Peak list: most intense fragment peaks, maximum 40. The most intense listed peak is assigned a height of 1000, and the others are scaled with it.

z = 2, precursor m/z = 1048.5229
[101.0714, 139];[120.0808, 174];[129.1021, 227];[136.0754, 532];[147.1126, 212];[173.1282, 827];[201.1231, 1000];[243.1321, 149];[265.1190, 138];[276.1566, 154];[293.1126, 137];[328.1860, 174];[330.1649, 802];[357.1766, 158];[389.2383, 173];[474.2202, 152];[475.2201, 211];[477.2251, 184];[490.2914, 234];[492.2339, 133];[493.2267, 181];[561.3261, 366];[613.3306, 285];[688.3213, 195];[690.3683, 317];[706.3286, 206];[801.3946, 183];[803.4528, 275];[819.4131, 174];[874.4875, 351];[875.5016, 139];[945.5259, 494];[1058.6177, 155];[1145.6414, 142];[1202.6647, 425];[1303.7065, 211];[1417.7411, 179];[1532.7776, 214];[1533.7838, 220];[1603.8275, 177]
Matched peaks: 147.1126 (y1 +K), 276.1566 (y2 +E), 389.2383 (y3 +L), 490.2914 (y4 +T), 561.3261 (y5 +A), 690.3683 (y6 +E), 803.4528 (y7 +L), 874.4875 (y8 +A), 945.5259 (y9 +A), 1058.6177 (y10 +I), 1145.6414 (y11 +S), 1202.6647 (y12 +G), 1303.7065 (y13 +T), 1417.7411 (y14 +N), 1532.7776 (y15 +D), 1603.8275 (y16 +A), 201.1231 (b2 +SL), 330.1649 (b3 +E), 493.2267 (b4 +Y), 129.1021 (y1-H2O), 475.2201 (b4-H2O), 173.1282 (a2), 243.1321 (LE internal), 265.1190 (EY-CO internal), 293.1126 (EY internal), 136.0754 (Imm-Y), 1533.7838 (y15 13C)
Top candidate: SLEYADNTGSIAALEATLEK
Confidence in the match: high
Mods: none | Matched intensity: 79%

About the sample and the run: Biological source: Drosophila melanogaster. Cleavage enzyme: trypsin. Instrument and fragmentation method: Q Exactive, HCD.